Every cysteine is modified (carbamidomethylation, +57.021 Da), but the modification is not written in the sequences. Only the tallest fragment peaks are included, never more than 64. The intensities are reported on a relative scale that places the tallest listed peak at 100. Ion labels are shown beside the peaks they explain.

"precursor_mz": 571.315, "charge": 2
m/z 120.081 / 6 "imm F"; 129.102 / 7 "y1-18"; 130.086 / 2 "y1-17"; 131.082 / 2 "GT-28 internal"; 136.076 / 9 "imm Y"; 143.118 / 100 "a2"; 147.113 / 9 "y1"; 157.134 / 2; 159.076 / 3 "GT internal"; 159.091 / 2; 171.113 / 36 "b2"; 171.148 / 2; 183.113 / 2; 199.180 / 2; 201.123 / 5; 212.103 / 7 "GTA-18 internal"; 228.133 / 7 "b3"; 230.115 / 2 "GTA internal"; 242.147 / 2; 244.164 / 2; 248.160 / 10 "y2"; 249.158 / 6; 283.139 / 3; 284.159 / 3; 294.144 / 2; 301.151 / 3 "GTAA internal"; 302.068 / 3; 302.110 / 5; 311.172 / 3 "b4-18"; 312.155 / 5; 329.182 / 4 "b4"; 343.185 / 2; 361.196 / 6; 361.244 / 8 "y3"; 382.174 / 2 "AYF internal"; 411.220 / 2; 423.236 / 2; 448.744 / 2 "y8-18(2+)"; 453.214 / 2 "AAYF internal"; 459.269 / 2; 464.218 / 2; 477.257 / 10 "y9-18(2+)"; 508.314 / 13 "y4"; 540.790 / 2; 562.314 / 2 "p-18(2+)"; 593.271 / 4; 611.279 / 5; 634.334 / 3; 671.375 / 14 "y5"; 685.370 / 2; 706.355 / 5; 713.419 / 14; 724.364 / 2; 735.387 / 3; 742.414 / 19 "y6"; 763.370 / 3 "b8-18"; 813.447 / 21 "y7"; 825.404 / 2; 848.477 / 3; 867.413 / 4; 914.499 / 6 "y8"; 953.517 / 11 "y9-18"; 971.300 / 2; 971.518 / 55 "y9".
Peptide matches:
* AVGTAAYFITK (very strong)
Intensity explained: 77%; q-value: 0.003; Protein match: YtxH domain-containing protein (BSQ49_08330, A0A3S6QQA0); Position in protein: 12-22; Protein's organism: Liquorilactobacillus hordei; Measured neutral mass: 1140.615 Da; Peptide ends: one end was not made by the enzyme

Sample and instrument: Proteins were subjected to digestion with trypsin. Precursors were fragmented using HCD; instrument: Q Exactive HF.